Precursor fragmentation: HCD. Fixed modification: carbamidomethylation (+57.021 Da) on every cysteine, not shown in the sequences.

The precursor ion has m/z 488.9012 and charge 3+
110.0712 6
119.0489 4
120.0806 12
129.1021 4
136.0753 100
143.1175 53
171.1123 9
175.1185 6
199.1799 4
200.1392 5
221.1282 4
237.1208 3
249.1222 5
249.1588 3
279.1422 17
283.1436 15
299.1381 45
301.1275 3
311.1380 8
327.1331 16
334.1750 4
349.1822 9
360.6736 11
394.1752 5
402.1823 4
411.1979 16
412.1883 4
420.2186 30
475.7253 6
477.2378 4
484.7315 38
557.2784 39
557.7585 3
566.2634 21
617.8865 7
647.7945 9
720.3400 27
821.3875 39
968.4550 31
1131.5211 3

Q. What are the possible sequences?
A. GLYYFTYHASSR (99%)

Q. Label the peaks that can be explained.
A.
y1	175.1185
y3	349.1822
y4	420.2186
y5	557.2784
y5++	279.1422
y6	720.3400
y6++	360.6736
y7	821.3875
y7++	411.1979
y8	968.4550
y8++	484.7315
y9	1131.5211
y9++	566.2634
y10++	647.7945
b2	171.1123
b3	334.1750
y8-H2O++	475.7253
a2	143.1175
internal FT-CO	221.1282
internal FT	249.1222
internal YF-CO	283.1436
internal YY-CO	299.1381
internal YH	301.1275
internal YF	311.1380
internal YY	327.1331
internal YFT-H2O	394.1752
internal YFT	412.1883
immonium H	110.0712
immonium F	120.0806
immonium Y	136.0753